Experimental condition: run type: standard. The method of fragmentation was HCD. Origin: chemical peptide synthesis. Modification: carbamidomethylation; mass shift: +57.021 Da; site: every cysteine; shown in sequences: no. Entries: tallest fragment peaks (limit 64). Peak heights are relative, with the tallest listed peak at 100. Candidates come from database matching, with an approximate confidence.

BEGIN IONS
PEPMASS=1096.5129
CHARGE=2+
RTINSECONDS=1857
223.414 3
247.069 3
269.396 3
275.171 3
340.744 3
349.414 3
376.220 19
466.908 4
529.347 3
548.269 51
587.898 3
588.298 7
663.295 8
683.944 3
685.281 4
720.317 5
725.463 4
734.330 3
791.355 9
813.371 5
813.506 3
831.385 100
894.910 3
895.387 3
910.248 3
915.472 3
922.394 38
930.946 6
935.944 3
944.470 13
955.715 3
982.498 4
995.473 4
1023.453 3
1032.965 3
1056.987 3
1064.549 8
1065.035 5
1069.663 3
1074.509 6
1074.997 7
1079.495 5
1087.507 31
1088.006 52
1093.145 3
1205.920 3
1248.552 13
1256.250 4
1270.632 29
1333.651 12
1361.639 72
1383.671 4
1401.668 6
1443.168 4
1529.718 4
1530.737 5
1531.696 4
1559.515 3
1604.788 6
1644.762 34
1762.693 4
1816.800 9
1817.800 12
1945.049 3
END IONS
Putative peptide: MAERTMAMPTQIPADGDTQK (confidence 99%)
Mods: none
Elemental formula: C89H150N26O32S3
Monoisotopic mass: 2191.0072 Da
Error: +1.9 ppm
Cleavages seen: 13 of 19
Precursor neutral mass: 2191.011 Da
Interpreted peaks:
y2 +QK 275.171
y3 +T 376.220
y5 +GD 548.269
y6 +D 663.295
y7 +A 734.330
y8 +P 831.385
y9 +I 944.470
y12 +PTQ 1270.632
y13 +M 1401.668
y17²⁺ 930.946
y18²⁺ +E 995.473
b6 720.317
b7 +A 791.355
b8 +M 922.394
b11 +PTQ 1248.552
b12 +I 1361.639
b14 +PA 1529.718
b15 +D 1644.762
b17 +GD 1816.800
b19²⁺ +TQ 1023.453
y8-H2O 813.371
y13-H2O 1383.671
a12 1333.651
p-H2O²⁺ 1087.507
p-NH3²⁺ 1088.006
b17 iso1 1817.800